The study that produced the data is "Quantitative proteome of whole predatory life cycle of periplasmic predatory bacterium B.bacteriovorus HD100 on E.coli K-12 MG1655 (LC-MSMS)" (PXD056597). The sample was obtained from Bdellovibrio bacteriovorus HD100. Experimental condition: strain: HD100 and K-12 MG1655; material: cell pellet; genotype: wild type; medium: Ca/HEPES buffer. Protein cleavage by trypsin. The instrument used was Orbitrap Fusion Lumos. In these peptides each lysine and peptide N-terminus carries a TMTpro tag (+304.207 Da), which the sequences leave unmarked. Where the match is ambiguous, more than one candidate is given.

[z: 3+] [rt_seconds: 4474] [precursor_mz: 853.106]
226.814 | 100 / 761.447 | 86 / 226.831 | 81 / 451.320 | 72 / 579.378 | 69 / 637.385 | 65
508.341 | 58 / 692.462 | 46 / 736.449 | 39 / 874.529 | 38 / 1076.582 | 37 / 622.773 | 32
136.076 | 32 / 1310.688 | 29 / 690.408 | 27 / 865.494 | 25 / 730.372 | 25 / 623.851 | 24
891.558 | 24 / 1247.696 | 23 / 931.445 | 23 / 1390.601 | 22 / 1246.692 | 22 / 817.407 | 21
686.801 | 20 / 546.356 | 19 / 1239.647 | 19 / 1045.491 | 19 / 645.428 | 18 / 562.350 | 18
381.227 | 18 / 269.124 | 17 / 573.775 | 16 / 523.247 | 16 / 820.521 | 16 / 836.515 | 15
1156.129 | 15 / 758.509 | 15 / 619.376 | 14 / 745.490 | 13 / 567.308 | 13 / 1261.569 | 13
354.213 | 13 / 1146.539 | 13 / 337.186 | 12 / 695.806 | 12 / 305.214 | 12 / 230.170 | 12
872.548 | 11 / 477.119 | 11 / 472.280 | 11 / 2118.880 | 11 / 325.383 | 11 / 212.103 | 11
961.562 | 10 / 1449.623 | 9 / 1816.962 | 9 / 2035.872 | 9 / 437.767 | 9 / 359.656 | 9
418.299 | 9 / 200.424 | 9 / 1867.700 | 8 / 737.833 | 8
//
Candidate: FDYSNNTDELYAQIQK
Match confidence: secure, 99%
Formula: C102[13C]14H175N23[15N]4O37 | Calculated monoisotopic mass: 2556.2993 Da | Bonds covered: 13 of 15 | Protein match: Phytoene dehydrogenase (Bd1724, Q6MMB2) | Location: 100-115 | Taxon: Bdellovibrio bacteriovorus | Precursor neutral mass: 2556.296 Da | Order not shown by the fragments: F1-D2, L10-Y11
Fragment assignments: 136.076 (imm. Y), 305.214 (cleaved tag), 437.767 (y5-17^2), 451.320 (y1), 562.350 (y2-17), 567.308 (b2), 579.378 (y2), 692.462 (y3), 730.372 (b3), 817.407 (b4), 820.521 (y4), 874.529 (y5-17), 891.558 (y5), 931.445 (b5), 1045.491 (b6), 1146.539 (b7), 1261.569 (b8), 1390.601 (b9)